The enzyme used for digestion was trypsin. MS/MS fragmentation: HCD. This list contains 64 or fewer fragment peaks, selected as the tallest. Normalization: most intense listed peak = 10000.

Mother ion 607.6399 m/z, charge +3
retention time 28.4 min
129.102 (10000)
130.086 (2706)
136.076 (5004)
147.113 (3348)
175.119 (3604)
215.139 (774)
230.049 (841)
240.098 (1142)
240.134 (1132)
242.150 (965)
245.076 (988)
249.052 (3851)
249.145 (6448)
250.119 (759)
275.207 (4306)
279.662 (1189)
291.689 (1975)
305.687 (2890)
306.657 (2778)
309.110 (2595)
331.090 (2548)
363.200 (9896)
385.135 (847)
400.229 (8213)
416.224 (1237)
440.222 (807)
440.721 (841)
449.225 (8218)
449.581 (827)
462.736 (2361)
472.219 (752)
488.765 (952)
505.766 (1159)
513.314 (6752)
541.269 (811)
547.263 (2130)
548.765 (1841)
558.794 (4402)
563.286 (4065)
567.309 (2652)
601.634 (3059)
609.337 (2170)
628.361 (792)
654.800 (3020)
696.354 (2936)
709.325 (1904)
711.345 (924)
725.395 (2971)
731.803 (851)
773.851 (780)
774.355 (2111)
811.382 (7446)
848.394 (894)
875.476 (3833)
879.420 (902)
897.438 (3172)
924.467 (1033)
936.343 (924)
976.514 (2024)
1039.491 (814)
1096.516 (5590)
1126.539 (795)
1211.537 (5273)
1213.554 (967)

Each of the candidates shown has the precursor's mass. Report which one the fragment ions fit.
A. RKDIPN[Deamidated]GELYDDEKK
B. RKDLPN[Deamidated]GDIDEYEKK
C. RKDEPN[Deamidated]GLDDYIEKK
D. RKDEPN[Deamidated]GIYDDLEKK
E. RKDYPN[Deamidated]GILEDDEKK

B: RKDLPN[Deamidated]GDIDEYEKK.

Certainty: almost certain
Assignments: 129.102 (y1-18) | 130.086 (y1-17) | 136.076 (immonium Y) | 147.113 (y1) | 245.076 (internal DE) | 275.207 (y2) | 305.687 (b5^2) | 363.200 (b6^2) | 385.135 (internal PN[Deamidated]GD) | 400.229 (b3) | 440.222 (b8-18^2) | 440.721 (b8-18^2+i) | 449.225 (b8^2) | 462.736 (y7^2) | 505.766 (b9^2) | 513.314 (b4) | 548.765 (y9^2) | 563.286 (b10^2) | 567.309 (y4) | 601.634 (p-18^3) | 654.800 (y11^2) | 696.354 (y5) | 709.325 (b12^2) | 711.345 (y12^2) | 725.395 (b6) | 773.851 (b13^2) | 811.382 (y6) | 897.438 (b8) | 924.467 (y7) | 1039.491 (y8) | 1096.516 (y9) | 1211.537 (y10)